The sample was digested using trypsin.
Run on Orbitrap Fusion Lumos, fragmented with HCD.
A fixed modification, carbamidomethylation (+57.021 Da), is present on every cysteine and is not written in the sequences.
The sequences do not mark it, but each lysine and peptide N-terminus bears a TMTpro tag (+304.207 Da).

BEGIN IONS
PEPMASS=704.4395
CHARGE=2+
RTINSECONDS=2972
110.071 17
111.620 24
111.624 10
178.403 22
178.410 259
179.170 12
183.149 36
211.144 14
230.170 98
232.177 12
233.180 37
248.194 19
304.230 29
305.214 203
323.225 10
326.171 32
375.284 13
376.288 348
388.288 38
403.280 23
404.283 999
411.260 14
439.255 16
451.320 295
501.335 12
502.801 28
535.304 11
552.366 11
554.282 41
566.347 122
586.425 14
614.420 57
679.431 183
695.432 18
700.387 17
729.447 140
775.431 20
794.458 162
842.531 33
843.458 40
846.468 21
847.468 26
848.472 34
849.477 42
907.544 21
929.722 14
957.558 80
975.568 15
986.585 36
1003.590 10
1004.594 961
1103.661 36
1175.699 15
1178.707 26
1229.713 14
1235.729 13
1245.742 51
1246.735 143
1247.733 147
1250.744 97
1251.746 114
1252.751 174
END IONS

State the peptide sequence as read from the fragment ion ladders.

Neutral precursor mass: 1406.864 Da, from m/z 704.4395 at charge 2+.

Reading from the C-terminal end, the y series starts at water plus a proton (19.018):
y1 451.320: +432.302 = K(+304.21)
y2 566.347: +115.027 = D
y3 679.431: +113.084 = L/I
y4 794.458: +115.027 = D
y5 907.544: +113.086 = L/I
y6 1004.594: +97.050 = P
From the final y ion to the whole peptide (MH+): 403.28 = V with the terminal +304.21

For the b series, read from the N-terminus and start from a proton (1.007):
b1 404.283: +403.276 = V with the terminal +304.21
b2 501.335: +97.052 = P
b3 614.420: +113.085 = L/I
b4 729.447: +115.027 = D
b5 842.531: +113.084 = L/I
b6 957.558: +115.027 = D
Between the last b ion and the whole peptide (MH+ - H2O): 432.30 = K(+304.21)

VPIDIDK matches; calculated mass 1406.863 Da. The mass differences alone cannot distinguish L from I.

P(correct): 0.99
Fragment matches: 183.149 [internal-PI-28], 211.144 [internal-PI], 305.214 [whole tag], 326.171 [internal-PID], 376.288 [a1], 404.283 [b1], 439.255 [internal-PIDI], 451.320 [y1], 501.335 [b2], 502.801 [y6(2+)], 554.282 [internal-PIDID], 566.347 [y2], 586.425 [a3], 614.420 [b3], 679.431 [y3], 695.432 [precursor-18(2+)], 729.447 [b4], 794.458 [y4], 842.531 [b5], 907.544 [y5], 957.558 [b6], 986.585 [y6-18], 1004.594 [y6]